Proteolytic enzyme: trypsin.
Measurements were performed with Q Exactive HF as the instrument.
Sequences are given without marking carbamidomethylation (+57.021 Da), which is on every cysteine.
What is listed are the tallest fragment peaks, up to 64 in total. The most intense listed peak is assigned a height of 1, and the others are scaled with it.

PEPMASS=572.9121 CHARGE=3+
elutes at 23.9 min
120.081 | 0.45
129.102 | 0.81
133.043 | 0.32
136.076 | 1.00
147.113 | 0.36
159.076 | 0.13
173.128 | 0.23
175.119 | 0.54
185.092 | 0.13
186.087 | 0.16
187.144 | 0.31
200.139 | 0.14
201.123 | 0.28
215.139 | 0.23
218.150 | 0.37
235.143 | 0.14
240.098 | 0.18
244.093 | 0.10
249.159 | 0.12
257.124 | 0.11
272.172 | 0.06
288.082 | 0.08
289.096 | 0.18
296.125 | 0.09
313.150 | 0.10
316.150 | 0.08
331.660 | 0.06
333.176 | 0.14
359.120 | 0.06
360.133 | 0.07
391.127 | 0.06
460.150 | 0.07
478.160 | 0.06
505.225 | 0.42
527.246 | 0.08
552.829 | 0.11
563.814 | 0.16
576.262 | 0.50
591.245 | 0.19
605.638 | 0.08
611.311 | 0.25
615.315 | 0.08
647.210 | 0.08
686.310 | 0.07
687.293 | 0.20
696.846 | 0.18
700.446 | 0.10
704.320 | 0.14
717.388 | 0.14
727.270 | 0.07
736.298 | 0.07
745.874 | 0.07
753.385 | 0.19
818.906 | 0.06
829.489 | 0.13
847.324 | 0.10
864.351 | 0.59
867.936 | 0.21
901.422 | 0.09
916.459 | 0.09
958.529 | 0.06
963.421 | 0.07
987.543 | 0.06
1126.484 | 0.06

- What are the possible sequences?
  - LSDAGM[+15.9949]YVCQAGDDAK (0.99)

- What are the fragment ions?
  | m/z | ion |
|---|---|
| 147.113 | y1 |
| 218.150 | y2 |
| 333.176 | y3 |
| 505.225 | y5 |
| 576.262 | y6 |
| 704.320 | y7 |
| 864.351 | y8 |
| 963.421 | y9 |
| 1126.484 | y10 |
| 201.123 | b2 |
| 316.150 | b3 |
| 591.245 | b6 |
| 129.102 | y1-H2O |
| 200.139 | y2-H2O |
| 686.310 | y7-H2O |
| 687.293 | y7-NH3 |
| 847.324 | y8-NH3 |
| 527.246 | b6-CH4SO |
| 736.298 | b7-H2O |
| 173.128 | a2 |
| 244.093 | internal DAG |
| 257.124 | internal QAG |
| 288.082 | internal GDD |
| 289.096 | internal CQ |
| 359.120 | internal AGDD |
| 360.133 | internal CQA |
| 391.127 | internal DAGM[+15.9949] |
| 133.043 | imm C(cam) |
| 136.076 | imm Y |

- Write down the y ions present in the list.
  y1, y2, y3, y5, y6, y7, y8, y9 and y10.

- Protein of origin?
  Polymeric immunoglobulin receptor (PIGR, P81265), residues 212 to 227.

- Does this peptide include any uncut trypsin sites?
  No missed sites.

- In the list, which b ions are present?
  b2, b3 and b6.